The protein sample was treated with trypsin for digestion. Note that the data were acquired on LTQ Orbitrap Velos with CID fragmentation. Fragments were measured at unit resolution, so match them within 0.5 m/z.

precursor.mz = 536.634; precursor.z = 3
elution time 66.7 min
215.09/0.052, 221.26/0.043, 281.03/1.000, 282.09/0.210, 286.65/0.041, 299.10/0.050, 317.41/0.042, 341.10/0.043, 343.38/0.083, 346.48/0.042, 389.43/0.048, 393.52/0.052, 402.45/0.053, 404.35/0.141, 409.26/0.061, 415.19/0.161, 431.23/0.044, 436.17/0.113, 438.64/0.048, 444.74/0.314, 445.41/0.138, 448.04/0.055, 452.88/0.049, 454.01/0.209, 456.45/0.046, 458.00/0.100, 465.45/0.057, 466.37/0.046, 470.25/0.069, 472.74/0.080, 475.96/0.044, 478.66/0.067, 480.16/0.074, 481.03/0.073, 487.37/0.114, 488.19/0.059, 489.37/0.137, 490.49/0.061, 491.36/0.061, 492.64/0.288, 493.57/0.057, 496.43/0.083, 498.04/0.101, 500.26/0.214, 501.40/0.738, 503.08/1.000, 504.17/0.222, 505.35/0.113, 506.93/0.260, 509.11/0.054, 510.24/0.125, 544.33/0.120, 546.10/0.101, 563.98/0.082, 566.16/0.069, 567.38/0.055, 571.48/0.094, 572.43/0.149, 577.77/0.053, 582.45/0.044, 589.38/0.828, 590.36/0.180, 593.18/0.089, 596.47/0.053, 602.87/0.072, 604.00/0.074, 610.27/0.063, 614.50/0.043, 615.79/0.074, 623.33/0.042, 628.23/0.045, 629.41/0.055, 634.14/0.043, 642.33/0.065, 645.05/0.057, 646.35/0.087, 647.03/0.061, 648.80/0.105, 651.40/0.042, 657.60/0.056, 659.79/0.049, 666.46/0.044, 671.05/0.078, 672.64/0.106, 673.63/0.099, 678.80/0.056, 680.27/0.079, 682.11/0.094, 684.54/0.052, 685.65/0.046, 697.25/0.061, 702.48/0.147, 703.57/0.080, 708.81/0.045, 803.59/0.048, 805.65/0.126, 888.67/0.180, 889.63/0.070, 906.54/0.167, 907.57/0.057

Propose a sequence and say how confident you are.
  ALSHLPSVTIANSAAR: very high, 99%

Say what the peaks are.
404.35: y_4, 409.26: b_4, 444.74: b_9-H2O++, 454.01: b_9++, 501.40: b_10-H2O++ or y_5-NH3, 510.24: b_10++, 546.10: b_11++, 589.38: y_6, 590.36: y_6 isotope, 646.35: b_13++, 682.11: b_14++, 702.48: y_7, 703.57: y_7 isotope, 803.59: y_8, 805.65: b_8, 906.54: b_9, 907.57: b_9 isotope

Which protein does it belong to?
Probable tRNA pseudouridine synthase B (truB, A0A8T5C8I7), residues 214 to 229.

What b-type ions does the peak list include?
b4, b8, b9, b10, b11, b13 and b14.